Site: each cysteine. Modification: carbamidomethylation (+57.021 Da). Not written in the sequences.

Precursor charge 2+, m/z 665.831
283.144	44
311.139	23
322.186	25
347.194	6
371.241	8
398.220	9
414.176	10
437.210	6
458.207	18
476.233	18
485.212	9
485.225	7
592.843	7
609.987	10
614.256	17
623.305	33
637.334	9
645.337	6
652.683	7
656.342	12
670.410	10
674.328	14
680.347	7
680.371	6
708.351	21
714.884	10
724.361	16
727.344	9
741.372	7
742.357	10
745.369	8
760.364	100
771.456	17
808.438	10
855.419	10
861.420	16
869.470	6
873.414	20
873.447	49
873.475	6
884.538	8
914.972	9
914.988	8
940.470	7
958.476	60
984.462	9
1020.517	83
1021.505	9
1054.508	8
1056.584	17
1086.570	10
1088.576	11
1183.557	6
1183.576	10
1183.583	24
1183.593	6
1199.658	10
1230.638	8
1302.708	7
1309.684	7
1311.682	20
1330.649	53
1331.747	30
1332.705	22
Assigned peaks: a2+ at 283.144, b2+ at 311.139, y3+ at 347.194, FIH internal at 398.220, HFE internal at 414.176, b3+ at 458.207, y4+ at 476.233, HFEA internal at 485.212, y5+ at 623.305, b5+ at 708.351, y6-H2O+ at 742.357, y6+ at 760.364, b6+ at 855.419, y7+ at 873.447, b7+ at 984.462, y8+ at 1020.517, y9+ at 1183.576, p+ at 1330.649
Sequence: FYFIHFEAEK
Chance of being right: 0.99
PTMs: none
Explained intensity: 48%
Cleavages seen: 7 of 9
Measured neutral mass: 1329.647 Da
Stretches of unproven order: A8-K10

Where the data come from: Taxon: Chryseobacterium nematophagum. The digesting enzyme was trypsin. The instrument was timsTOF HT.